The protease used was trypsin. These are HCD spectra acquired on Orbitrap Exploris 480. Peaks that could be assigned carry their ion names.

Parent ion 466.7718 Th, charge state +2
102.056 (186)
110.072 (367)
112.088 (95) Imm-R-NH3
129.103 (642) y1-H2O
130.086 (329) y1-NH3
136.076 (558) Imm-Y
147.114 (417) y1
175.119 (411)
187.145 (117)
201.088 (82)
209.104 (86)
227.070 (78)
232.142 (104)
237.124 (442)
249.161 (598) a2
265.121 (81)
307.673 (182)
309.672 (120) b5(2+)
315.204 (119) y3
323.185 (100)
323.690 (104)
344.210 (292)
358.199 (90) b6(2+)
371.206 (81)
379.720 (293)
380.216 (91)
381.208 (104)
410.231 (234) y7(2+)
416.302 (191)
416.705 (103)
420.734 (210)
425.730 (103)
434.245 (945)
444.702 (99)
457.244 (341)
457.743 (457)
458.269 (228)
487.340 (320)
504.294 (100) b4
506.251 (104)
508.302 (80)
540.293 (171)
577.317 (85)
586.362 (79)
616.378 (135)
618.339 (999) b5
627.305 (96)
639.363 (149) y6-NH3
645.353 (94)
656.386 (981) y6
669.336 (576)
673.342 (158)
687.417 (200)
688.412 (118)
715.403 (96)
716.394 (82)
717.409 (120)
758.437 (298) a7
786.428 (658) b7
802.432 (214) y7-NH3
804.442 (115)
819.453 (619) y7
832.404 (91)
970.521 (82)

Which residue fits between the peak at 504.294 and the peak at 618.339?
With a residue mass of 114.043, asparagine (N) matches the gap of 114.045.

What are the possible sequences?
LYARNPAK (99%)

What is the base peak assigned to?
The ion at m/z 618.339 is b5, corresponding to the first 5 residues (LYARN), charge 1+.

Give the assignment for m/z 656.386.
Ion: y6. m/z: 656.386. Corresponds to the last 6 residues (ARNPAK), charge 1+.

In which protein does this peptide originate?
Methyltransferase (DEACI_1278, A0A8S0Y2C6), residues 75 to 82.

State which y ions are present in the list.
y1, y3, y6 and y7.